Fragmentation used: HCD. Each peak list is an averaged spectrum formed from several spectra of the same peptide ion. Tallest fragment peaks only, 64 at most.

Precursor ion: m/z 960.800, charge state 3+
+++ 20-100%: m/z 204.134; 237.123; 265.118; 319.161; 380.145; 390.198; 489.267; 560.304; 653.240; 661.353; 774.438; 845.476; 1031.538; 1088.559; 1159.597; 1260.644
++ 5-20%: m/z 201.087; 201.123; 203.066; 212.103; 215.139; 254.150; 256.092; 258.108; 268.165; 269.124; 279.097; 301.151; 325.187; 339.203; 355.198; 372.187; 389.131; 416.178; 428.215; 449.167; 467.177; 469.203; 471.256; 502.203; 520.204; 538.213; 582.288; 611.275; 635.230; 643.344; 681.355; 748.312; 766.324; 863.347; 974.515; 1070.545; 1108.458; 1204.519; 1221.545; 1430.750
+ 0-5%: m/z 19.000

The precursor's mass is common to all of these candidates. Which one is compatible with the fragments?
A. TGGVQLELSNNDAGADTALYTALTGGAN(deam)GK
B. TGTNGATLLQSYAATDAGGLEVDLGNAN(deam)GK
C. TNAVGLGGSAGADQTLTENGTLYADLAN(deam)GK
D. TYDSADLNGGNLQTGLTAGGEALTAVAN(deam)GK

Candidate D: TYDSADLNGGNLQTGLTAGGEALTAVAN(deam)GK. Matched b and y ion counts: 3 for A, 3 for B, 3 for C and 22 for D.

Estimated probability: 99%
Fragment ions: [(201.087, "internal-EA"), (203.066, "internal-DS"), (204.134, "y2"), (215.139, "internal-LT"), (237.123, "a2"), (258.108, "internal-GEA"), (265.118, "b2"), (279.097, "internal-YD"), (301.151, "y3-H2O"), (319.161, "y3"), (372.187, "y4-H2O"), (380.145, "b3"), (389.131, "internal-DSAD"), (390.198, "y4"), (449.167, "b4-H2O"), (467.177, "b4"), (489.267, "y5"), (520.204, "b5-H2O"), (538.213, "b5"), (560.304, "y6"), (635.230, "b6-H2O"), (643.344, "y7-H2O"), (653.240, "b6"), (661.353, "y7"), (748.312, "b7-H2O"), (766.324, "b7"), (774.438, "y8"), (845.476, "y9"), (863.347, "b8-NH3"), (974.515, "y10"), (1031.538, "y11"), (1070.545, "y12-H2O"), (1088.559, "y12"), (1108.458, "b11"), (1159.597, "y13"), (1204.519, "b12-NH3"), (1221.545, "b12"), (1260.644, "y14"), (1430.750, "y16")]